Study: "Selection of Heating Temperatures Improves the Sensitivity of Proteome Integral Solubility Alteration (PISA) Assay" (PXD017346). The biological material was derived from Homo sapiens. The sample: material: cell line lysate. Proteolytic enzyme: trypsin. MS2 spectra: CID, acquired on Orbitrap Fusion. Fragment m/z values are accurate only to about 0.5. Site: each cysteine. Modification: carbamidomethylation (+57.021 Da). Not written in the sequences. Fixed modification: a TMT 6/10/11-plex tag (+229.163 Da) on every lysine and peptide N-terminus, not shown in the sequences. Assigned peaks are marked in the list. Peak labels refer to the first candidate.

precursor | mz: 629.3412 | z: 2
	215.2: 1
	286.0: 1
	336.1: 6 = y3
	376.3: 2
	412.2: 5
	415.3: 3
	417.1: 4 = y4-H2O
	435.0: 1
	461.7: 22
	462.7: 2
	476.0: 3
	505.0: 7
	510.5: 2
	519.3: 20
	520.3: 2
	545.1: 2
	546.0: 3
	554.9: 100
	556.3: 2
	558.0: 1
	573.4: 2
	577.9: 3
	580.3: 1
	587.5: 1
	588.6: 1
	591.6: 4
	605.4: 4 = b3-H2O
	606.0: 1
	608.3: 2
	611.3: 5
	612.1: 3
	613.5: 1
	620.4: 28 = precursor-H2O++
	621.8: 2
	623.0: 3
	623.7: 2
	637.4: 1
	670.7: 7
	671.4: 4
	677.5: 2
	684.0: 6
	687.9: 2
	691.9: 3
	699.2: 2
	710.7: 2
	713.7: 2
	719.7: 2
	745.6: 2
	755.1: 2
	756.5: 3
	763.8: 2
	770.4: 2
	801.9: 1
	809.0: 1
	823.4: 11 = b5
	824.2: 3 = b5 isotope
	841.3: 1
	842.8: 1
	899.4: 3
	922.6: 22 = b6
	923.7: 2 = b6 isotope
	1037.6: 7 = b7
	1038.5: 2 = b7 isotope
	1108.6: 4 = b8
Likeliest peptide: FVFSLVDAM
Probability correct: 99%
Competing matches: none close
Modified residues: only the fixed ones | Chemical formula: C57[13C]4H93N10[15N]O15S | Theoretical neutral mass: 1256.6678 Da | Share of listed intensity explained: 26% | Backbone bonds with an ion: 4 of 8 | Protein match: Malate dehydrogenase, mitochondrial (MDH2, P40926) | Position in protein: 258-266 | Organism: Homo sapiens | Precursor neutral mass: 1256.668 Da | Cleavage: one end was not made by the enzyme | Residues whose order the peaks leave open: F1-L5